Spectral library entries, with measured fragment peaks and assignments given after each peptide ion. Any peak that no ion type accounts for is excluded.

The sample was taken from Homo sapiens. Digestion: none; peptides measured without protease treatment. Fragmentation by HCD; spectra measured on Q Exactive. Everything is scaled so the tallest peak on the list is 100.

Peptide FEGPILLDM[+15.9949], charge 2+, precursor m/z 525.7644
84.045 7 imm E-H2O
86.097 100 imm L/I
102.055 12 imm E
120.081 51 imm F
166.053 52 y1
217.082 8 y2-CH4SO
249.124 16 a2
263.070 11 y2-H2O
268.165 6 int(GPI)
277.118 8 b2
281.080 47 y2
394.164 11 y3
507.248 7 y4
516.282 10 a5
544.273 6 b5
657.362 7 b6
Estimated probability: 99%

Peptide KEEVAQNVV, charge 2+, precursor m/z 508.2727
72.082 100 imm V
84.045 16 imm E-H2O
84.081 31 imm K-NH3
87.056 11 imm N
101.071 12 imm Q
102.055 13 imm E
118.087 16 y1
235.119 9 b4-NH3^2
400.194 6 b7^2
486.254 8 b4
557.294 12 b5
685.359 10 b6
781.370 7 b7-H2O
782.367 11 b7-NH3
799.393 23 b7
898.467 6 b8
Estimated probability: 99%